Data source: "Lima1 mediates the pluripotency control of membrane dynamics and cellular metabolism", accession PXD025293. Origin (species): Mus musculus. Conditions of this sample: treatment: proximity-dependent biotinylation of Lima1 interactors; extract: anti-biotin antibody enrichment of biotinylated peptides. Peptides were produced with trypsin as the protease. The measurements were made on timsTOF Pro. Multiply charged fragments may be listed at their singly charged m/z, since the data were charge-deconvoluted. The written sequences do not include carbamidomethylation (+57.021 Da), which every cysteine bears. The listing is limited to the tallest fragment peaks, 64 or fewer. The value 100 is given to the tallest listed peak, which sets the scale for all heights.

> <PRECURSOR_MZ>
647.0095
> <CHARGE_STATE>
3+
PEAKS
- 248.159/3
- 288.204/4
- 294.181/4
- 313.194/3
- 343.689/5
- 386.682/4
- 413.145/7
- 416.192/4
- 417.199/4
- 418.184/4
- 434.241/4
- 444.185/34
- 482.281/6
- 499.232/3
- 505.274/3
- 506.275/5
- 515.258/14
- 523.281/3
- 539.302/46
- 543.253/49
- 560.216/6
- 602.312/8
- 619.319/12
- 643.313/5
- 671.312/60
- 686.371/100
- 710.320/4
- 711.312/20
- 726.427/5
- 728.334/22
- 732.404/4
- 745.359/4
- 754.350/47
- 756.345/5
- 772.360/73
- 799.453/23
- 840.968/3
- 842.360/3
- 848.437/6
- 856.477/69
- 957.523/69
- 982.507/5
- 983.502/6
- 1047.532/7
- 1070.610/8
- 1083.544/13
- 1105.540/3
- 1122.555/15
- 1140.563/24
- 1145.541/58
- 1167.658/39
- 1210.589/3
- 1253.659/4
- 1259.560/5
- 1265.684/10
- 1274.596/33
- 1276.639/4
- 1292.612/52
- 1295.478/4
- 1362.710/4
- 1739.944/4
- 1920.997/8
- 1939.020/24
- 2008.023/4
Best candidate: QADFVQT(-18.01)PITGIFGGHIR [80%]; alternatively QAD(-18.01)FVQTPITGIFGGHIR [5%]
Organism: Mus musculus
Assignments, taking the likeliest candidate: y2+ 288.204, int(T(-18.01)PI) 294.181, y6++ 343.689, b4-H2O+ 444.185, y4+ 482.281, y5+ 539.302, b5-H2O+ 543.253, b6-H2O+ 671.312, y6+ 686.371, b7-H2O+ 754.350, b7+ 772.360, y7+ 799.453, y8+ 856.477, y9+ 957.523, b9+ 982.507, b9+ iso1 983.502, y10+ 1070.610, b10+ 1083.544, b11-H2O+ 1122.555, b11+ 1140.563, y11+ 1167.658, b12+ 1253.659, p+ 1939.020